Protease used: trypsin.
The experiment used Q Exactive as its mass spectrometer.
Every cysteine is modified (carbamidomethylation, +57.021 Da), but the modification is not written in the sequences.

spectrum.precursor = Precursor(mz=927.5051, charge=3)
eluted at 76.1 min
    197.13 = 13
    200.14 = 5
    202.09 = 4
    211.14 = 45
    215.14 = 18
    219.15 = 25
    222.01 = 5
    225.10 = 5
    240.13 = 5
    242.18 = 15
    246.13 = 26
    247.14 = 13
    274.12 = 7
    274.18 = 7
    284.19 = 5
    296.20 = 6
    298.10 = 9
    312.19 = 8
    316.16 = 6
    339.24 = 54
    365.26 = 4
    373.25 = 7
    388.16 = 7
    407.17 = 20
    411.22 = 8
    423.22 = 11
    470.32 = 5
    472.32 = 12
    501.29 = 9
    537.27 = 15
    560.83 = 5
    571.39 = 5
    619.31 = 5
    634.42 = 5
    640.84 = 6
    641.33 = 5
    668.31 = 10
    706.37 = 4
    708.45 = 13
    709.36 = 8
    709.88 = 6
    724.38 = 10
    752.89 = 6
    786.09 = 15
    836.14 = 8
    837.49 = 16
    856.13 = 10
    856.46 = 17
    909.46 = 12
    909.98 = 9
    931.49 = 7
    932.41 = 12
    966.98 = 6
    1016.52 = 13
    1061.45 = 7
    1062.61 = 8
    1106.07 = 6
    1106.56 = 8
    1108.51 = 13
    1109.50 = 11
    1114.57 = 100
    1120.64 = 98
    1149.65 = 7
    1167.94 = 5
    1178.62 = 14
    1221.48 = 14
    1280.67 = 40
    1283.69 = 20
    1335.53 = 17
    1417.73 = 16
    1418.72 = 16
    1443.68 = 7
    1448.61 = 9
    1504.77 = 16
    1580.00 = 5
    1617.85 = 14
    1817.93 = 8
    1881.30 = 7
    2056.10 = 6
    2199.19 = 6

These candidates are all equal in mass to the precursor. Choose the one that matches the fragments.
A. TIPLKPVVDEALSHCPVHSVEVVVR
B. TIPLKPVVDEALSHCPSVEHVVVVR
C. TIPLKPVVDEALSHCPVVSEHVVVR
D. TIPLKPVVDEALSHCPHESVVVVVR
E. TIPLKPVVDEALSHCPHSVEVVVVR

Option B, TIPLKPVVDEALSHCPSVEHVVVVR.

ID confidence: 0.99
Labelled peaks: 197.13 is b2-18, 211.14 is int IP, 215.14 is b2, 225.10 is int SH, 242.18 is int LK, 274.18 is y2, 284.19 is a3, 296.20 is int PVV, 298.10 is int HC, 312.19 is b3, 339.24 is int PLK, 373.25 is y3, 411.22 is int PVVD, 472.32 is y4, 560.83 is y10(2+), 571.39 is y5, 634.42 is int PLKPVV, 640.84 is y11(2+), 708.45 is y6, 709.36 is y12(2+), 752.89 is y13(2+), 837.49 is y7, 909.46 is y16(2+), 966.98 is y17(2+), 1016.52 is y18(2+), 1106.07 is y20-17(2+), 1114.57 is y20(2+), 1120.64 is y10, 1178.62 is y21(2+), 1280.67 is y11, 1283.69 is y23(2+), 1417.73 is y12, 1418.72 is y12+i, 1504.77 is y13, 1617.85 is y14, 1817.93 is y16